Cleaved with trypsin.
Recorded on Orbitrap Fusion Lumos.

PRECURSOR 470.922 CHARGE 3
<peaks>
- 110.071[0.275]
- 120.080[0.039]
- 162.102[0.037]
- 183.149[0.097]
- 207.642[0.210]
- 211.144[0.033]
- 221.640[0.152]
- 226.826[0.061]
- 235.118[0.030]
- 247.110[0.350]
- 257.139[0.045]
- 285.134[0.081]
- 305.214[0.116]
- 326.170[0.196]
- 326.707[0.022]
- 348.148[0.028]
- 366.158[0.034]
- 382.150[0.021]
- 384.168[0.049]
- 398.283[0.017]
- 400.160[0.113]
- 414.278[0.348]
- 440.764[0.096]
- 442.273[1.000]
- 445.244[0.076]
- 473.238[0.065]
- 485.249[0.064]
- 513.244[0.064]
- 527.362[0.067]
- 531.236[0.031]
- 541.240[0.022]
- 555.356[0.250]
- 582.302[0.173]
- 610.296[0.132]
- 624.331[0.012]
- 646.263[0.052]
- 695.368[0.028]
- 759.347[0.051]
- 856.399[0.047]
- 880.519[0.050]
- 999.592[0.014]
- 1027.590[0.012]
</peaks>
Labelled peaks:
110.07: imm H
120.08: imm F
183.15: int LP-CO
211.14: int LP
221.64: b1(2+)
235.12: int HP
247.11: y2
257.14: int FH-CO
285.13: int FH
305.21: tag ion
326.17: int PLD
326.71: b3(2+)
366.16: y3-H2O
384.17: y3
400.16: int DFH
414.28: a1
440.76: b5(2+)
442.27: b1
473.24: int PLDF
485.25: y8(2+)
513.24: int LDFH
527.36: a2
531.24: y4
555.36: b2
610.30: int PLDFH
646.26: y5
759.35: y6
856.40: y7
880.52: b5
999.59: a6
1027.59: b6
First choice: (+304.21)-HLPLDFHPM (high, 99%)
Mods: a TMTpro tag on the N-terminus
Molecular formula: C60[13C]7H100N14[15N]2O15S
Explained intensity: 85%
Backbone bonds with an ion: 7 of 8
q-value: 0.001
Protein's organism: Bdellovibrio bacteriovorus
Measured neutral mass: 1409.744 Da
Peptide ends: one end was not made by the enzyme
Order not shown by the fragments: P8-M9